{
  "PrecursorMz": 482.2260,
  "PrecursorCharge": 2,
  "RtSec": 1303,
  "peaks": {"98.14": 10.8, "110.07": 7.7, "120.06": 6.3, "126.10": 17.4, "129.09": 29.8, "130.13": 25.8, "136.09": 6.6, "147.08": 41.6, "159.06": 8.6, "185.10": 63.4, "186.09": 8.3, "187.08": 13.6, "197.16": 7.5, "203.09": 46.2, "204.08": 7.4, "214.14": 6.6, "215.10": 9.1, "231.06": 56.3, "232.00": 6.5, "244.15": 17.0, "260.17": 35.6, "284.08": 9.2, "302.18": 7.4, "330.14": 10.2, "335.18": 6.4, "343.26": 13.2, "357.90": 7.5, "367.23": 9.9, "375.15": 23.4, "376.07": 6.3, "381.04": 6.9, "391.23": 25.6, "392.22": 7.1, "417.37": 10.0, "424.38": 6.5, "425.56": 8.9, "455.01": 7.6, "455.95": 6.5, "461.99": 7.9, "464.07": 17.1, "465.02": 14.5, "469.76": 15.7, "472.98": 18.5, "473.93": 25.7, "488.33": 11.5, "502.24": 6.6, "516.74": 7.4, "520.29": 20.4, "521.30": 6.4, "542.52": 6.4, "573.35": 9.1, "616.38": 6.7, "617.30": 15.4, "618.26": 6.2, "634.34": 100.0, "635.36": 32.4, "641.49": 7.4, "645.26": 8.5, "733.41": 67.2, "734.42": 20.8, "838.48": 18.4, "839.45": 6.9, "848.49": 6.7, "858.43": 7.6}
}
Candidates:
1. DDVNEMLK	0.99
PTMs: none; Monoisotopic mass: 962.4379 Da; Error: -0.5 ppm; Explained intensity: 53%; Bonds covered: 7 of 7; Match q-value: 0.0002; Protein: Gamma-glutamyl phosphate reductase (proA, B8I6T0); Location: 181-188; Taxon: Ruminiclostridium cellulolyticum; Measured neutral mass: 962.437 Da; Residues the ladder does not order: none
Peak assignments: 147.08 = y1 +K, 260.17 = y2 +L, 391.23 = y3 +M, 520.29 = y4 +E, 634.34 = y5 +N, 733.41 = y6 +V, 367.23 = y6^2, 848.49 = y7 +D, 231.06 = b2 +DD, 330.14 = b3 +V, 573.35 = b5 +NE, 129.09 = y1-H2O, 502.24 = y4-H2O, 616.38 = y5-H2O, 617.30 = y5-NH3, 203.09 = a2, 302.18 = a3, 392.22 = y3 13C, 521.30 = y4 13C, 618.26 = y5-NH3 13C, 635.36 = y5 13C, 734.42 = y6 13C

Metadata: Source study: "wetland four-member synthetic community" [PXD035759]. Recorded for this sample: organism: Ruminiclostridium cellulolyticum + Desulfovibrio vulgaris + Methanospirillum hungatei + Methanosaeta concilii; strain: H10 + Hildenborough + JF-1 + GP6; material: cells (quad-culture cell pellet); medium: modified VM medium with 10 g/L cellulose. The protease used was trypsin. Instrument = LTQ Orbitrap Elite; fragmentation = HCD. Fragments were measured at unit resolution, so match them within 0.5 m/z.